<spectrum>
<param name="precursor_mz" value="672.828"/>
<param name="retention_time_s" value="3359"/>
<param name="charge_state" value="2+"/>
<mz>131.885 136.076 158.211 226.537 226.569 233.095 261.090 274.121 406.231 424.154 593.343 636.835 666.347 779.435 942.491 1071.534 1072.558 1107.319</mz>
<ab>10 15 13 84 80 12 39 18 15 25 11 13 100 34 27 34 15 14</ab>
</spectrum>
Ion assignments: {"406.231": "y_4+", "666.347": "y_6+ +PY", "779.435": "y_7+ +L", "942.491": "y_8+ +Y", "1071.534": "y_9+ +E", "274.121": "b_3+ +AAM", "233.095": "int. ME-CO", "261.090": "int. ME", "424.154": "int. MEY", "136.076": "Imm-Y"}
Peptide: AAMEYLPYTASK (90%)
Mods: none; Molecular formula: C61H93N13O19S; Monoisotopic mass: 1343.6431 Da; Neutral mass: 1343.641 Da

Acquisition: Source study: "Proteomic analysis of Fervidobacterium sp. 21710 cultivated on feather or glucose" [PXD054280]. Recorded for this sample: organism: Fervidobacterium sp; strain: DSM 21710; genome: CP126500. Proteins were cut into peptides with trypsin. The measurements were made on Orbitrap Exploris 480.